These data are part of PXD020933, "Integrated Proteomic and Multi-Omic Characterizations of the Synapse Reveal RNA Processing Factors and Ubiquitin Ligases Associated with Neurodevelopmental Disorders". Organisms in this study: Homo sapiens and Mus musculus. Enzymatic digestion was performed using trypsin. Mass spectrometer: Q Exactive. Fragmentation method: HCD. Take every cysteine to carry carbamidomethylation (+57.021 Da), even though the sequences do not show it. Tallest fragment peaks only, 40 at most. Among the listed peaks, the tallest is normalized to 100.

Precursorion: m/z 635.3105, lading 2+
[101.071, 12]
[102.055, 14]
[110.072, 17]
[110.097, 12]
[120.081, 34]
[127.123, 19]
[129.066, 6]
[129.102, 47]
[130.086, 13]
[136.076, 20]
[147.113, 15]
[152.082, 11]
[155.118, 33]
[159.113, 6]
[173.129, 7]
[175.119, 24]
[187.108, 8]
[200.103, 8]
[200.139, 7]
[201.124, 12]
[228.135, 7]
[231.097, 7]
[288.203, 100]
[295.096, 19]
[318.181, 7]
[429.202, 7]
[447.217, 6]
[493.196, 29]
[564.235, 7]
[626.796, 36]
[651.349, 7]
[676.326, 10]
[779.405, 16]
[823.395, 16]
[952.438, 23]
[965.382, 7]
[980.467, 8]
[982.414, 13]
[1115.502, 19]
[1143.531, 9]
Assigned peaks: {"y1+": 175.119, "y2+": 288.203, "y6+": 676.326, "y7+": 823.395, "y8+": 952.438, "y9+": 1115.502, "b1+": 155.118, "b2+": 318.181, "b8+": 982.414, "b8-NH3+": 965.382, "a1+": 127.123, "precursor-NH3++": 626.796, "imm(E)": 102.055, "imm(F)": 120.081, "imm(Y)": 136.076}
Hits:
1) [Delta:H(2)C(2)]-KYEFGESDLR, 90%
Monoisotopic mass: 1268.6037 Da; Precursor error: +2.1 ppm; Explained intensity: 55%; Cleavages seen: 6 of 9; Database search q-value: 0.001; Order not shown by the fragments: G5-D8